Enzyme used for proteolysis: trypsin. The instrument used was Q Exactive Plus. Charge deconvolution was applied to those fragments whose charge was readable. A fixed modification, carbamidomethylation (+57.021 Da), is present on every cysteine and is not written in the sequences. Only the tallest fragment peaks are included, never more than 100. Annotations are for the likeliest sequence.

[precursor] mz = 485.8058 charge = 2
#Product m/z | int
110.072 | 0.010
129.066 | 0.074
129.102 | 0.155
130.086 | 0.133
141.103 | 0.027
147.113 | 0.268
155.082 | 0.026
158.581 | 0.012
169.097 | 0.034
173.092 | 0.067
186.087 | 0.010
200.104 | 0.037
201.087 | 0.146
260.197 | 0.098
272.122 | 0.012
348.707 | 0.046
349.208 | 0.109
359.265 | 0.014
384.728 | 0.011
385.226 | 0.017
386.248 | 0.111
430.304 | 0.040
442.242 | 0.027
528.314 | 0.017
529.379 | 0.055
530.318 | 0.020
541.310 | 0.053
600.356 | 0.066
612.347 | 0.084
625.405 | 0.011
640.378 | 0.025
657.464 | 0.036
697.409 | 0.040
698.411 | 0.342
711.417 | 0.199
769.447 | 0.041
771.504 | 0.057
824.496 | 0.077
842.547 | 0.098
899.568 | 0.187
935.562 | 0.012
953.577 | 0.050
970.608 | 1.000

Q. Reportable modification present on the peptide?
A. No modifications to list.

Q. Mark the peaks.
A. y1+ at 147.11; y2+ at 260.20; y3+ at 359.27; y4+ at 430.30; y6+ at 657.46; y7+ at 771.50; y8+ at 842.55; y9+ at 899.57; b2+ at 129.07; b3+ at 200.10; b5+ at 442.24; b6+ at 541.31; b7+ at 612.35; b8+ at 711.42; b9+ at 824.50; y1-H2O+ at 129.10; y1-NH3+ at 130.09; parent+ at 970.61

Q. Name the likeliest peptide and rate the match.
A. AGANKVAVIK
How sure: 99%
Other candidates: none

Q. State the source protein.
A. Large ribosomal subunit protein bL12 (rplL, P0A7K4), residues 62 to 71.

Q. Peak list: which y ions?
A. y1, y2, y3, y4, y6, y7, y8 and y9.